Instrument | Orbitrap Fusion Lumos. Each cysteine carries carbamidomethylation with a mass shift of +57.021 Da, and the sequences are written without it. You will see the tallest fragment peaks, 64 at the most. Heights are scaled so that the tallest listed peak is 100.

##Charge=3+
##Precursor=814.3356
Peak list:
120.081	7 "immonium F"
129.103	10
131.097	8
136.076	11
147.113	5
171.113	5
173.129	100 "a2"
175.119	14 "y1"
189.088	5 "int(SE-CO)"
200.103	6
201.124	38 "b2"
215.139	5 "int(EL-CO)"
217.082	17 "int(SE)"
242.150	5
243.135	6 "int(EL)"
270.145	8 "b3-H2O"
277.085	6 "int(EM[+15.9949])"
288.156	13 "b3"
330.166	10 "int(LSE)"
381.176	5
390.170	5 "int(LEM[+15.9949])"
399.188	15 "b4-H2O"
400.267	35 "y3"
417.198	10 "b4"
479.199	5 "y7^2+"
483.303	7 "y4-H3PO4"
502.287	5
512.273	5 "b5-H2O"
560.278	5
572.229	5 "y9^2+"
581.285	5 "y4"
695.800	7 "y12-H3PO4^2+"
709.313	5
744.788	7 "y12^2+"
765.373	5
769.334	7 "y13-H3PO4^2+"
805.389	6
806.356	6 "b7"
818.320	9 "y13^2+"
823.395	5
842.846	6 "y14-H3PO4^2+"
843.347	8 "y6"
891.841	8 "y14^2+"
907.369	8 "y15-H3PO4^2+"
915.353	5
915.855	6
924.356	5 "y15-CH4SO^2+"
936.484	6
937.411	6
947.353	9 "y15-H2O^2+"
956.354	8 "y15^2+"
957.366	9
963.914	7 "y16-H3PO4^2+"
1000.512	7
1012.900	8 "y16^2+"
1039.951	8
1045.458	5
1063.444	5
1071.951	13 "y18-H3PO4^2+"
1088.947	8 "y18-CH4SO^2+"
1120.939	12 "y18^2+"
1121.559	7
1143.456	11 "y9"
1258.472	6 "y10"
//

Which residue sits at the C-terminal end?
Residue: arginine (R).

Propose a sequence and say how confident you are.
{"SLSELEM[+15.9949]FTEDGENM[+15.9949]DT[+79.9663]PKR": "very high, 99%"}

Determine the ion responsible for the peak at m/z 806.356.
The peak at m/z 806.356 belongs to b7, i.e. the first 7 residues (SLSELEM), charge 1+.

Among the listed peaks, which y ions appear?
y1, y3, y4, y6, y7, y9, y10, y12, y13, y14, y15, y16 and y18.